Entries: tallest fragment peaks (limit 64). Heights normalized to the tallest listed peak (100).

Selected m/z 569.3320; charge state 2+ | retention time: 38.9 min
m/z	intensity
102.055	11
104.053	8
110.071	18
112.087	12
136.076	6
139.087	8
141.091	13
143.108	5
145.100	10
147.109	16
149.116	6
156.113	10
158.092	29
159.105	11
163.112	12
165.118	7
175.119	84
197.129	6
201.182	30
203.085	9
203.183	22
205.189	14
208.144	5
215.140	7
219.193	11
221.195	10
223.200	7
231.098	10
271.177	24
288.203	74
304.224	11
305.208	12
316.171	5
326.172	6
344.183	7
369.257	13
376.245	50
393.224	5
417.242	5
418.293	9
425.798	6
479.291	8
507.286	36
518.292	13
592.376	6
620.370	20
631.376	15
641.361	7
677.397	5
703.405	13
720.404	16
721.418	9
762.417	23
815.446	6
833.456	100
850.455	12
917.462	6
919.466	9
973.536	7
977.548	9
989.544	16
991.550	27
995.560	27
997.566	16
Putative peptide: (itraq8)-AMLTELR
Estimated confidence: firm
PTMs: an iTRAQ 8-plex tag on the N-terminus
Ions assigned:
175.119,y1
288.203,y2
417.242,y3
518.292,y4
631.376,y5
762.417,y6
376.245,b1
507.286,b2
620.370,b3
721.418,b4
850.455,b5
158.092,y1-NH3
271.177,y2-NH3
703.405,b4-H2O
479.291,a2
592.376,a3
197.129,internal LT-H2O
215.140,internal LT
231.098,internal TE
326.172,internal LTE-H2O
344.183,internal LTE
102.055,imm(E)
104.053,imm(M)
112.087,imm(R-NH3)
305.208,whole tag

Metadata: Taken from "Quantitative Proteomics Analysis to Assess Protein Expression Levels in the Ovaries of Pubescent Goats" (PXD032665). The sample was prepared from Capra hircus. Recorded for this sample: strain: Anhui white goat; material: ovary; itraq mix: prepubertal and pubertal ovaries. The enzyme used for digestion was trypsin. Instrument | Q Exactive HF.